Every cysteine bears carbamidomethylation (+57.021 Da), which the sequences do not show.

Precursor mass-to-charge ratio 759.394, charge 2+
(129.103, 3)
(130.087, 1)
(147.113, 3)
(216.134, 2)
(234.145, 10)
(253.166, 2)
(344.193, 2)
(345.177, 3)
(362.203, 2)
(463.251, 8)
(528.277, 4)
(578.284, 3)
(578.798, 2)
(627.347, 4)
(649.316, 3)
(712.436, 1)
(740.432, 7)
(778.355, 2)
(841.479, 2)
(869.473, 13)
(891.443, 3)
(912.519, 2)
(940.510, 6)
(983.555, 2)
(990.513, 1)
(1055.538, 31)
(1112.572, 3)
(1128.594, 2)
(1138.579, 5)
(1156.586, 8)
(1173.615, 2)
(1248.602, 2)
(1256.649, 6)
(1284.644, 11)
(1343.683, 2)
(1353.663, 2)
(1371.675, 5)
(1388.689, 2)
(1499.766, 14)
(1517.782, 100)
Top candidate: LREEVLEADTQSK (99%)
Chemical formula: C63H108N18O25 | Calculated mass: 1516.7733 Da | Cleavages seen: 10 of 12 | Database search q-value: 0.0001 | Taxon: Trichoplusia ni | Residues the ladder does not order: L1-R2
Interpreted peaks: 129.103 (y(1)-18), 130.087 (y(1)-17), 147.113 (y(1)), 216.134 (y(2)-18), 234.145 (y(2)), 253.166 (b(2)-17), 344.193 (y(3)-18), 345.177 (y(3)-17), 362.203 (y(3)), 463.251 (y(4)), 528.277 (b(4)), 578.284 (y(5)), 578.798 (b(10)^2), 627.347 (b(5)), 649.316 (y(6)), 712.436 (a(6)), 740.432 (b(6)), 778.355 (y(7)), 841.479 (a(7)), 869.473 (b(7)), 891.443 (y(8)), 912.519 (a(8)), 940.510 (b(8)), 990.513 (y(9)), 1055.538 (b(9)), 1128.594 (a(10)), 1138.579 (b(10)-18), 1156.586 (b(10)), 1248.602 (y(11)), 1256.649 (a(11)), 1284.644 (b(11)), 1343.683 (a(12)), 1353.663 (b(12)-18), 1371.675 (b(12)), 1517.782 (prec)

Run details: Species in the dataset: Spodoptera frugiperda and Trichoplusia ni. Recorded for this sample: strain: High Five; material: cells; extract: tryptic peptides, high pH reversed-phase prefractionated; method: MaxQuant Andromeda peak list, HCD FTMS. Protein digestion was performed with trypsin. The peak lists were processed by MaxQuant, which moves fragments of known charge to their 1+ m/z.